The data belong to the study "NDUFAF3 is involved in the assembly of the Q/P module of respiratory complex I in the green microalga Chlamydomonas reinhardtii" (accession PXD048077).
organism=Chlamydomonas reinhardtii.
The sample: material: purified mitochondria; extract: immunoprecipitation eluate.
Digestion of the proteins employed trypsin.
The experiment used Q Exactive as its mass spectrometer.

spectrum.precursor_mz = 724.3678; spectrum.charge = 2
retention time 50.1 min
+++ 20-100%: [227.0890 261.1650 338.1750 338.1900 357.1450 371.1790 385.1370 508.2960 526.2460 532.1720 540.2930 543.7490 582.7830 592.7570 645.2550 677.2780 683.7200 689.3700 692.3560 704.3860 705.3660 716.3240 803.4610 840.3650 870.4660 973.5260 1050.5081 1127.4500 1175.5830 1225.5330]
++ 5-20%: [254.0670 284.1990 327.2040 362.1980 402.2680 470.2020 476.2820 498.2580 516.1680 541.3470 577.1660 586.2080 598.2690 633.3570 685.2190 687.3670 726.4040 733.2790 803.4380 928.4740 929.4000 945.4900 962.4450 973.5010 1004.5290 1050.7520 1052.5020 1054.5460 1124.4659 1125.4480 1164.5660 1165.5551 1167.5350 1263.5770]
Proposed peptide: Q[Ammonia-loss]SDAM[Oxidation]IVAGTLTNK (long shot, 35%) or AVLNPLC[Carbamidomethyl]QVDYR (long shot, 5%)
Fragment assignments (best match): int IVA (284.1990), y3 (362.1980), b4 (385.1370), b5 (532.1720), y6 (633.3570), b6 (645.2550), y7-NH3 (687.3670), prec-CH4SO²⁺ (692.3560), y7 (704.3860), y8 (803.4610)